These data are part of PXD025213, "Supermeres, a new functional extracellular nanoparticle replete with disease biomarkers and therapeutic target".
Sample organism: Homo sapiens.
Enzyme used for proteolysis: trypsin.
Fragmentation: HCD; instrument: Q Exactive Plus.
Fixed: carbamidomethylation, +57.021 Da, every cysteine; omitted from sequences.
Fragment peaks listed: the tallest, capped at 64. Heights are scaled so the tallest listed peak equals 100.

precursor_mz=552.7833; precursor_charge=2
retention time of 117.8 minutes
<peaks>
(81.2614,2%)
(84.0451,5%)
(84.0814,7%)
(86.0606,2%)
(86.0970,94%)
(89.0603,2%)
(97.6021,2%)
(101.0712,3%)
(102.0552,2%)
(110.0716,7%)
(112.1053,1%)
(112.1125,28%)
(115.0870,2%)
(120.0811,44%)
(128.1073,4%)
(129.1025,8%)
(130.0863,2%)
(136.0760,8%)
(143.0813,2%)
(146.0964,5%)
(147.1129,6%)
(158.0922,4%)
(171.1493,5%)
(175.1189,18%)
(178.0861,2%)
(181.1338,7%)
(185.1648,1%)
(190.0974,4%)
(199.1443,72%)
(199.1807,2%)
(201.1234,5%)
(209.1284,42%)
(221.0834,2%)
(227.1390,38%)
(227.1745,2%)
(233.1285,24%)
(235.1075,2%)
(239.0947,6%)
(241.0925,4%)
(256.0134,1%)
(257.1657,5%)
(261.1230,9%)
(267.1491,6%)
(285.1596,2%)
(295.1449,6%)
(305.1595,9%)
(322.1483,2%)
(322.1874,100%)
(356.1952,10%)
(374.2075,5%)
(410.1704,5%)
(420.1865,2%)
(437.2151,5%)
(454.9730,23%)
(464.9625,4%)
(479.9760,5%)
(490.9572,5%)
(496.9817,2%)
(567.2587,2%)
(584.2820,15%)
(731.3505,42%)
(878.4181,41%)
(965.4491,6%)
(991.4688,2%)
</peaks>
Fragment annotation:
- y1 +R, 175.1189
- y2 +F, 322.1874
- y3 +D, 437.2151
- y4 +F, 584.2820
- y5 +F, 731.3505
- y6 +F, 878.4181
- y7 +S, 965.4491
- b2 +[Delta:H(2)C(2)]-LS, 227.1390
- b3 +F, 374.2075
- y1-NH3, 158.0922
- y2-NH3, 305.1595
- y3-NH3, 420.1865
- y4-NH3, 567.2587
- b2-H2O, 209.1284
- b3-H2O, 356.1952
- a1, 112.1125
- a2, 199.1443
- internal SF, 235.1075
- internal FF-CO, 267.1491
- internal FF, 295.1449
- internal FFD, 410.1704
- imm(L/I), 86.0970
- imm(F), 120.0811
Matches:
1) [Delta:H(2)C(2)]-LSFFFDFR	90%
Calculated mass: 1103.5440 Da; Intensity explained: 75%; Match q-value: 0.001; Protein: Fatty acid synthase (FASN, P49327); Precursor neutral mass: 1103.552 Da; Residues whose order the peaks leave open: none